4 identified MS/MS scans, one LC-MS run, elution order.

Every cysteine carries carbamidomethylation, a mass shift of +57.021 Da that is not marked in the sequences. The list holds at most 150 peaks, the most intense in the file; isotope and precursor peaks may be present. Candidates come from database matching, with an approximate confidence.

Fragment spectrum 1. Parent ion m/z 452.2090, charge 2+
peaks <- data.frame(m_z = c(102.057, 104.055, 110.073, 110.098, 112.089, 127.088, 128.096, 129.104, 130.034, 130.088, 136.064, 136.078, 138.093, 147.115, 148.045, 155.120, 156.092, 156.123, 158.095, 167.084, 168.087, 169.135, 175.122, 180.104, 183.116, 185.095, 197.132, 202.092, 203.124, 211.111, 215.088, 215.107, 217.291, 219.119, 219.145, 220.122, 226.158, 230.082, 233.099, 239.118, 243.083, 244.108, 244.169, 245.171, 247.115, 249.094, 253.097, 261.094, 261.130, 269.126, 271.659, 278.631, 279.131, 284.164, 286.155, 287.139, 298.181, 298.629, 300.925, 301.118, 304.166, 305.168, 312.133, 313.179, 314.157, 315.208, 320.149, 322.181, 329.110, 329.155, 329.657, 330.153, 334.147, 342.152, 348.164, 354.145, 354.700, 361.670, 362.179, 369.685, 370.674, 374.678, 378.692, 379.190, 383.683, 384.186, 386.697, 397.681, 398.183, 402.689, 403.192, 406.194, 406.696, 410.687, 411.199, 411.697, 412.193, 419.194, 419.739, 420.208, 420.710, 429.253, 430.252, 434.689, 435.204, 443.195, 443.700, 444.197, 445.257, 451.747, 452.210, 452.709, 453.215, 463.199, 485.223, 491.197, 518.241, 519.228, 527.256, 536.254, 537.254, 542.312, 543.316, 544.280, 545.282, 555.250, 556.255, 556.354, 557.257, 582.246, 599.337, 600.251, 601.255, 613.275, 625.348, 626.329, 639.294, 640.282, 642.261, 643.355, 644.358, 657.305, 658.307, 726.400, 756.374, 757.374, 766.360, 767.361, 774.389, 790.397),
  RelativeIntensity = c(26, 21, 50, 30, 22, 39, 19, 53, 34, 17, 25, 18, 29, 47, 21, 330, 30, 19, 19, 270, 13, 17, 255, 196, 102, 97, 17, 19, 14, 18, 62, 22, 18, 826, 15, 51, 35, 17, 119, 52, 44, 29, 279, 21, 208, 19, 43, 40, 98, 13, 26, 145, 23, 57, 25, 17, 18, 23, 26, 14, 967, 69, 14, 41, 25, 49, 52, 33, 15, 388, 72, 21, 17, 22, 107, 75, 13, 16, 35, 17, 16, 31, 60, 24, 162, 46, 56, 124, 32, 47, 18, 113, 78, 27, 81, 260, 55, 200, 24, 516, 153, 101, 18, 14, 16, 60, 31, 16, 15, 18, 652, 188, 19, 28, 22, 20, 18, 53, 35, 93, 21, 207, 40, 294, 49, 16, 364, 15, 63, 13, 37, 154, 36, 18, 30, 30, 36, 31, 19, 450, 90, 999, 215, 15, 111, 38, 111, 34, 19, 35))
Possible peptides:
1. M[+15.9949]VTHDER [secure]
Precursor error: +13.1 ppm; Bond coverage: 6 of 6
Fragment matches:
175.122  y1
304.166  y2
419.194  y3
556.255  y4
278.631  y4^2
657.305  y5
329.155  y5^2
756.374  y6
378.692  y6^2
247.115  b2
348.164  b3
485.223  b4
600.251  b5
158.095  y1-17
286.155  y2-18
287.139  y2-17
639.294  y5-18
640.282  y5-17
320.149  y5-18^2
369.685  y6-18^2
183.116  b2-64
284.164  b3-64
330.153  b3-18
536.254  b5-64
582.246  b5-18
219.119  a2
420.208  parent-64^2
452.210  parent^2
239.118  internal-TH
253.097  internal-HD
354.145  internal-THD
453.215  internal-VTHD
102.057  imm(E)
104.055  imm(M)
110.073  imm(H)
112.089  imm(R-17)
220.122  a2 M+1
279.131  y4^2 M+1
305.168  y2 M+1
329.657  y5^2 M+1
379.190  y6^2 M+1
420.710  parent-64^2 M+1
452.709  parent^2 M+1
537.254  b5-64 M+1
557.257  y4 M+1
601.255  b5 M+1
658.307  y5 M+1
757.374  y6 M+1

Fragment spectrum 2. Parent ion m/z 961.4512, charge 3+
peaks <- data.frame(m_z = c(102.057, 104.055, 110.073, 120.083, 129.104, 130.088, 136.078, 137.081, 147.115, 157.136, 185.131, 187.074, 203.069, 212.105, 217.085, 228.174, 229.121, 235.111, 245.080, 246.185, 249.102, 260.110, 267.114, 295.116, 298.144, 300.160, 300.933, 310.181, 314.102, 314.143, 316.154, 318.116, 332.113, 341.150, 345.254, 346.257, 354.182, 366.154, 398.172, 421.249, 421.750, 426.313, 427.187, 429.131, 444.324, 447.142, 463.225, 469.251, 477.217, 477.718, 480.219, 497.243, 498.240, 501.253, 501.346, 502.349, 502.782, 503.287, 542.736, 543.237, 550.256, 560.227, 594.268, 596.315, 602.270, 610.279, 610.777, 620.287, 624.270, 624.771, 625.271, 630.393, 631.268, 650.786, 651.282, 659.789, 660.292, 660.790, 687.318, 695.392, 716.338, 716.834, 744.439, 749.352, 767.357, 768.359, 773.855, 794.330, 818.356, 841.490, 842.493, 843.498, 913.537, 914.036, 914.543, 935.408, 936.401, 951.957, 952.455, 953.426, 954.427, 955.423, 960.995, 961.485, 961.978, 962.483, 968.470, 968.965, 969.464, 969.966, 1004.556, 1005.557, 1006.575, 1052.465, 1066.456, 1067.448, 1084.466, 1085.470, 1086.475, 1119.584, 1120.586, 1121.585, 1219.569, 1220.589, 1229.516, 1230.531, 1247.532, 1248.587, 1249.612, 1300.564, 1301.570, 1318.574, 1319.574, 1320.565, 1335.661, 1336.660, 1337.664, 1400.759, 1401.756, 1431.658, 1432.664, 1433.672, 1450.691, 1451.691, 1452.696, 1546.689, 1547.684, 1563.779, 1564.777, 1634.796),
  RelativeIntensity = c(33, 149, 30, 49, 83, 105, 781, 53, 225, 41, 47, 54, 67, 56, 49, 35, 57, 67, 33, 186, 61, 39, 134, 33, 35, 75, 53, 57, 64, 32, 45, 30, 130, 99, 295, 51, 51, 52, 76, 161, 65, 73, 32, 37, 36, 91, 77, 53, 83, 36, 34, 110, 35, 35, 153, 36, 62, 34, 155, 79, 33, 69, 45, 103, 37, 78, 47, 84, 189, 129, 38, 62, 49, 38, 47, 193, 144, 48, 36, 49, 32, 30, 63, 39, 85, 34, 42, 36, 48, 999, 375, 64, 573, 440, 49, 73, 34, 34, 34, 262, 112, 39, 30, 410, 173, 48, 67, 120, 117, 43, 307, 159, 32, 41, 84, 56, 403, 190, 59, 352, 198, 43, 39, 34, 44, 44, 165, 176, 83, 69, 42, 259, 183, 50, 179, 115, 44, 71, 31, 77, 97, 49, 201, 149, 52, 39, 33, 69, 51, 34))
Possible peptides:
1. EHPQQFGEMYALDSEDYPNEGVVVK via the M+1 peak [secure]
Bond coverage: 19 of 24; Protein's organism: Brochothrix thermosphacta
Fragment matches:
147.115  y1
246.185  y2
345.254  y3
444.324  y4
501.346  y5
630.393  y6
744.439  y7
841.490  y8
421.249  y8^2
1004.556  y9
502.782  y9^2
1119.584  y10
1335.661  y12
1450.691  y13
1563.779  y14
267.114  b2
620.287  b5
767.357  b6
953.426  b8
477.217  b8^2
1084.466  b9
542.736  b9^2
1247.532  b10
624.270  b10^2
1318.574  b11
659.789  b11^2
1431.658  b12
716.338  b12^2
1546.689  b13
129.104  y1-18
130.088  y1-17
228.174  y2-18
426.313  y4-18
249.102  b2-18
749.352  b6-18
935.408  b8-18
1066.456  b9-18
1229.516  b10-18
1300.564  b11-18
650.786  b11-18^2
651.282  b11-17^2
102.057  a1
157.136  internal-AL-28
185.131  internal-AL
187.074  internal-GE
203.069  internal-DS
212.105  internal-PN
217.085  internal-SE
229.121  internal-LD
235.111  internal-YA
245.080  internal-ED
295.116  internal-MY
298.144  internal-LDS-18
300.160  internal-ALD
314.102  internal-DSE-18
316.154  internal-LDS
318.116  internal-GEM
332.113  internal-DSE
341.150  internal-PNE
354.182  internal-PQQ
366.154  internal-MYA
398.172  internal-PNEG
447.142  internal-DSED
463.225  internal-YALD
497.243  internal-PNEGV
501.253  internal-PQQF
596.315  internal-PNEGVV
687.318  internal-PQQFGE
104.055  imm(M)
110.073  imm(H)
120.083  imm(F)
136.078  imm(Y)
137.081  imm(Y) M+1
346.257  y3 M+1
421.750  y8^2 M+1
477.718  b8^2 M+1
502.349  y5 M+1
503.287  y9^2 M+1
543.237  b9^2 M+1
624.771  b10^2 M+1
625.271  b10^2 M+2
660.292  b11^2 M+1
660.790  b11^2 M+2
716.834  b12^2 M+1
768.359  b6 M+1
842.493  y8 M+1
843.498  y8 M+2
954.427  b8 M+1
955.423  b8 M+2
1005.557  y9 M+1
1085.470  b9 M+1
1086.475  b9 M+2
1120.586  y10 M+1
1121.585  y10 M+2
1301.570  b11-18 M+1
1319.574  b11 M+1
1336.660  y12 M+1
1337.664  y12 M+2
1432.664  b12 M+1
1433.672  b12 M+2
1451.691  y13 M+1
1452.696  y13 M+2
1547.684  b13 M+1
1564.777  y14 M+1

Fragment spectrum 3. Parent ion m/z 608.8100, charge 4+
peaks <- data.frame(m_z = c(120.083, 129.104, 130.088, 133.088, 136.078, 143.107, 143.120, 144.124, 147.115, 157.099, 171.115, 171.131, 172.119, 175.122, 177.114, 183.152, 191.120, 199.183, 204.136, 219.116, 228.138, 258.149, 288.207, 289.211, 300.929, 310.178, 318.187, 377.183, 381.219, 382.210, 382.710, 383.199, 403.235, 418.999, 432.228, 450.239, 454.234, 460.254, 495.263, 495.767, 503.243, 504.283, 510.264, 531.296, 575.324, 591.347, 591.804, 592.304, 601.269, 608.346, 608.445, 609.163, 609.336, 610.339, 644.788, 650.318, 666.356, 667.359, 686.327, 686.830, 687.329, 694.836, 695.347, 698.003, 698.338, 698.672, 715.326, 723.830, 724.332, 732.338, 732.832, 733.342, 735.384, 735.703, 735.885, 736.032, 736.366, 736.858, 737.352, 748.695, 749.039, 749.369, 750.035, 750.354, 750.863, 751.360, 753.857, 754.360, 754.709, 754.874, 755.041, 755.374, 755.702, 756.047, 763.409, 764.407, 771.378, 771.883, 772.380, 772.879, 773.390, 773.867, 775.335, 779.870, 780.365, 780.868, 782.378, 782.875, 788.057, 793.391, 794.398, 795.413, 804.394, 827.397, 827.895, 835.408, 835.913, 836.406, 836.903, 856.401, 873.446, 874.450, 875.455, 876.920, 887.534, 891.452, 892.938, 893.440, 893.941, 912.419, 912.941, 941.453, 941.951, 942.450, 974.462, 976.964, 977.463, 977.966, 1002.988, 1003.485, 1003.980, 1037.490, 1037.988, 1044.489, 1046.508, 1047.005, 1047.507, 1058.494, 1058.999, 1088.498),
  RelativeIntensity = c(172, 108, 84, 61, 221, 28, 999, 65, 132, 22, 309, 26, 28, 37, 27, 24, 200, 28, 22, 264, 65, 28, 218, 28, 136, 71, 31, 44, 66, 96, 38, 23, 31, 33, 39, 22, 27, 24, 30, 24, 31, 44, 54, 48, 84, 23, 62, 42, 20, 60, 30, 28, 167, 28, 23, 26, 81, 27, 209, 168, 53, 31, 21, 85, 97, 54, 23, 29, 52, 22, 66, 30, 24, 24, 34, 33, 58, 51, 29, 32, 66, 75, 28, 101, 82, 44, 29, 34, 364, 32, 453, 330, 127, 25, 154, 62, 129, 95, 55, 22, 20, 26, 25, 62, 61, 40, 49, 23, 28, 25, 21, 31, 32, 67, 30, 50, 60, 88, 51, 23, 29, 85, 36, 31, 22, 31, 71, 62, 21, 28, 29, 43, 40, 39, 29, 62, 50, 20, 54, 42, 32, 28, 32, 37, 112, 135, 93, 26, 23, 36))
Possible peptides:
1. AVGLSGYLLGVNPFDQPGVEAYK, carrying a calcium ion in place of two protons (+37.947 Da) at an undetermined site [probable]
Protein's organism: Brochothrix thermosphacta
Fragment matches:
147.115  y1
310.178  y2
381.219  y3
510.264  y4
666.356  y6
763.409  y7
382.210  y7^2
644.788  y11^2
836.406  y15^2
892.938  y16^2
1002.988  y18^2
1046.508  y19^2
171.115  b2
228.138  b3
129.104  y1-18
130.088  y1-17
874.450  y8-17
827.397  y15-18^2
1037.490  y19-18^2
143.120  a2
157.099  internal-VG
258.149  internal-GLS
383.199  internal-PGVE
454.234  internal-PGVEA
120.083  imm(F)
136.078  imm(Y)
144.124  a2 M+1
172.119  b2 M+1
382.710  y7^2 M+1
667.359  y6 M+1
764.407  y7 M+1
827.895  y15-18^2 M+1
836.903  y15^2 M+1
875.455  y8-17 M+1
893.440  y16^2 M+1
893.941  y16^2 M+2
1003.485  y18^2 M+1
1003.980  y18^2 M+2
1037.988  y19-18^2 M+1
1047.005  y19^2 M+1
1047.507  y19^2 M+2

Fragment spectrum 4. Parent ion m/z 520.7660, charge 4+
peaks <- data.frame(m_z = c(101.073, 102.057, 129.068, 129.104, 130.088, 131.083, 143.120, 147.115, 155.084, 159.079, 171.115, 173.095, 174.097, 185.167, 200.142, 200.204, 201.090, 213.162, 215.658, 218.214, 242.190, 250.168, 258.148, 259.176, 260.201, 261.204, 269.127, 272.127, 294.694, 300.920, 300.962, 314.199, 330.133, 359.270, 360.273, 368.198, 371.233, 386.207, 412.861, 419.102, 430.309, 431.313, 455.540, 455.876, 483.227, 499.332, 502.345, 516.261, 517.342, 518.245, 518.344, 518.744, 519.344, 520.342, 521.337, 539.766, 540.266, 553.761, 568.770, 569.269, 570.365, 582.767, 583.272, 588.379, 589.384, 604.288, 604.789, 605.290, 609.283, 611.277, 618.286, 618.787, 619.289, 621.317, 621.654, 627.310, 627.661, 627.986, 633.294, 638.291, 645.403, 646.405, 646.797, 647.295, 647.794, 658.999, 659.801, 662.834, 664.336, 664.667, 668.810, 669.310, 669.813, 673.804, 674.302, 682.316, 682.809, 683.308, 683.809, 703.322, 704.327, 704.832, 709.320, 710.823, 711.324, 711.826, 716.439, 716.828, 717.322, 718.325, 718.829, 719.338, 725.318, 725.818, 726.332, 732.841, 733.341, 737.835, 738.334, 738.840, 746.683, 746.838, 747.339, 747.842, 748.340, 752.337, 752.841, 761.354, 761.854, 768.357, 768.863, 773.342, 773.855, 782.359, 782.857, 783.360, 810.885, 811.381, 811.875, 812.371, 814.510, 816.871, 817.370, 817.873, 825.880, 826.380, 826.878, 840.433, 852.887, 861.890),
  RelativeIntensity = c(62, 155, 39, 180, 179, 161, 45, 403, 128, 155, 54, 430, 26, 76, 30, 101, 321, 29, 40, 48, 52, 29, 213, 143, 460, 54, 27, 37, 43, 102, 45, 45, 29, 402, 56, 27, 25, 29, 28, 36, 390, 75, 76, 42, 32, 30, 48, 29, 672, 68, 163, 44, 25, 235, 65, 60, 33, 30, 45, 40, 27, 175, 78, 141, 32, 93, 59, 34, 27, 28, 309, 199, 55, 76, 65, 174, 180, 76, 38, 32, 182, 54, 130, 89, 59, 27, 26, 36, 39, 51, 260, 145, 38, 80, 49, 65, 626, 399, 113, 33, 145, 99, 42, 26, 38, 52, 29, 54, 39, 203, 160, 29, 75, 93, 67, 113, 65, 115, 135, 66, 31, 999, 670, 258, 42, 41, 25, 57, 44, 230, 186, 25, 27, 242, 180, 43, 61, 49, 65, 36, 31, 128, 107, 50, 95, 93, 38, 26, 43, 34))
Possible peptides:
1. AEAEEILAQLEEAGASAVIK + a calcium ion in place of two protons (+37.947 Da) (site open) [probable]
Protein's organism: Brochothrix thermosphacta
Fragment matches:
147.115  y1
260.201  y2
359.270  y3
430.309  y4
215.658  y4^2
517.342  y5
259.176  y5^2
588.379  y6
294.694  y6^2
645.403  y7
716.439  y8
627.310  y12^2
662.834  y13^2
201.090  b2
272.127  b3
129.104  y1-18
130.088  y1-17
242.190  y2-18
499.332  y5-18
250.168  y5-18^2
570.365  y6-18
314.199  y7-18^2
173.095  a2
516.261  parent-18^4
258.148  internal-SAV
330.133  internal-EAE
371.233  internal-SAVI
101.073  imm(Q)
102.057  imm(E)
174.097  a2 M+1
261.204  y2 M+1
360.273  y3 M+1
431.313  y4 M+1
518.344  y5 M+1
519.344  y5 M+2
589.384  y6 M+1
646.405  y7 M+1

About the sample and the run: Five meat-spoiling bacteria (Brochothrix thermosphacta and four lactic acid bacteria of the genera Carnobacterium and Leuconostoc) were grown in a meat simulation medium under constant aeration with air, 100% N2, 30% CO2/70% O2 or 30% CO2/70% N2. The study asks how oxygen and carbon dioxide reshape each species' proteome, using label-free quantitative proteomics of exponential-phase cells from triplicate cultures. Experimental condition: material: bacterial cells; medium: meat simulation medium; time: exponential growth phase. Peptides were produced with trypsin as the protease. Mass spectrometer Q Exactive HF-X, fragmentation HCD.